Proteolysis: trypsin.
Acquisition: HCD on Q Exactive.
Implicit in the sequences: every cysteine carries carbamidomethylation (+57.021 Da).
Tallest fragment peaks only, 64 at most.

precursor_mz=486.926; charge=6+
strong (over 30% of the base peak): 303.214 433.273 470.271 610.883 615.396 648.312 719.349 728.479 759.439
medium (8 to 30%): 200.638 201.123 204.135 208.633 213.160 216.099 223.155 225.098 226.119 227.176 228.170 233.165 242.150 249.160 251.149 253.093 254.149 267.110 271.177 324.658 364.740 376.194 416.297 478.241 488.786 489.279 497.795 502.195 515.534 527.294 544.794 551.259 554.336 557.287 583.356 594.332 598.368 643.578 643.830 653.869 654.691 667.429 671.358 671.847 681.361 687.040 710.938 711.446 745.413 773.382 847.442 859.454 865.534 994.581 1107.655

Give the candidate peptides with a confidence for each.
VKTNYDHPSAMDHSLLLEHLQALKR
Reliability: very strong
Alternative assignments: n/a

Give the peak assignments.
- 201.123: int SL
- 216.099: int TN
- 223.155: int HL-CO
- 225.098: int HS
- 227.176: int LL
- 228.170: b_2
- 242.150: int LQ
- 251.149: int HL
- 253.093: int DH
- 267.110: int EH
- 303.214: y_2
- 364.740: y_6++
- 416.297: y_3
- 433.273: y_7++
- 478.241: b_8++
- 488.786: y_8-H2O++
- 489.279: y_8-NH3++
- 497.795: y_8++
- 502.195: int PSAMD
- 554.336: y_9++
- 598.368: y_5-NH3
- 610.883: y_10++
- 615.396: y_5
- 654.691: y_17+++
- 667.429: y_11++
- 687.040: y_18+++
- 710.938: y_12++
- 711.446: y_6-NH3
- 728.479: y_6
- 865.534: y_7
- 994.581: y_8
- 1107.655: y_9